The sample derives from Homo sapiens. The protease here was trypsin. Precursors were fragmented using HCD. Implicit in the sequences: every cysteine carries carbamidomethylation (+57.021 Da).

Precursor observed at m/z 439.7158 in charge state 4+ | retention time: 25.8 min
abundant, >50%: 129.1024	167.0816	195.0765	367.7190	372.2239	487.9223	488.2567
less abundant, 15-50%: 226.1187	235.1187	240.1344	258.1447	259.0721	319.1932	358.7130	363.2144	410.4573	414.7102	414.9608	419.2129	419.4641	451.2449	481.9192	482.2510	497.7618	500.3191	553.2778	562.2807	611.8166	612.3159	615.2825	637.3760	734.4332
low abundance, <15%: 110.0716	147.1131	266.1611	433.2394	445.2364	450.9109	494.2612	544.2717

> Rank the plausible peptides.
EM(ox)EKVEEMPHKPQK
Confidence in the match: 99%

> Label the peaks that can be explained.
129.1024: y1-H2O; 367.7190: y6++; 372.2239: y3; 553.2778: y9-H2O++; 259.0721: b2-H2O; 734.4332: y6; 562.2807: y9++; 612.3159: y10++ iso1; 500.3191: y4; 363.2144: int PHK; 611.8166: y10++; 615.2825: b5-H2O; 319.1932: y5++; 637.3760: y5; 497.7618: y8++; 451.2449: y11+++ iso1; 258.1447: y2-NH3; 147.1131: y1; 433.2394: y7++; 450.9109: y11+++; 110.0716: Imm-H

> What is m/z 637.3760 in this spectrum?
Identity of m/z 637.3760: y5 - the last 5 residues (HKPQK), charge 1+.

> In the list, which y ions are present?
y1, y3, y4, y5, y6, y7, y8, y9, y10 and y11.

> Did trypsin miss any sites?
Missed after K4; count 1.

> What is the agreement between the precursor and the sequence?
The m/z calculates to 439.7156, so the error is +0.5 ppm.